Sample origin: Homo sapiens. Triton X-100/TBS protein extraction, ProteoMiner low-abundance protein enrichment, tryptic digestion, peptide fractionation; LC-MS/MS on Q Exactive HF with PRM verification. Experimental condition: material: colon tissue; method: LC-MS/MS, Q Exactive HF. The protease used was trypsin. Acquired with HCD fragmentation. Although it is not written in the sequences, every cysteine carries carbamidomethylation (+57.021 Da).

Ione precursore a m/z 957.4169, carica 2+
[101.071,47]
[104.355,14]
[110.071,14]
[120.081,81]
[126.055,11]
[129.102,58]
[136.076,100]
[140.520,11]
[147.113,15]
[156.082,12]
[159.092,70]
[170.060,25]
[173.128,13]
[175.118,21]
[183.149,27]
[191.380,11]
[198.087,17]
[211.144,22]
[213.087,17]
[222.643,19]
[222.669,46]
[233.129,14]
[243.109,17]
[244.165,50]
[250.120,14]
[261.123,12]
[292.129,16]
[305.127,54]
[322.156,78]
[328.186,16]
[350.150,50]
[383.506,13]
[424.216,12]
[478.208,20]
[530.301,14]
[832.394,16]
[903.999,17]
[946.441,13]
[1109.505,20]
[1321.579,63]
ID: WYQNPDYNFFNNYK picked at isotope +1 (0.85); or WYQN(+0.98)PDYNFFNNYK (0.05)
Either deamidation, or the instrument picked a heavier isotope.
Modified residues: none | Calculated mass: 1911.8216 Da | Matched intensity: 60% | Cleavages seen: 8 of 13 | Order not fixed by the main ion series: W1-Y2, P5-D6, F9-N11, N12-Y13
Marked peaks for the first candidate: 136.076 imm. Y; 120.081 imm. F; 322.156 a2; 159.092 imm. W; 1321.579 y10; 129.102 y1-H2O; 350.150 b2; 101.071 imm. Q; 478.208 b3; 1109.505 y8; 243.109 QN internal; 213.087 PD internal; 292.129 YQ internal; 832.394 y6; 147.113 y1; 946.441 y7; 424.216 y3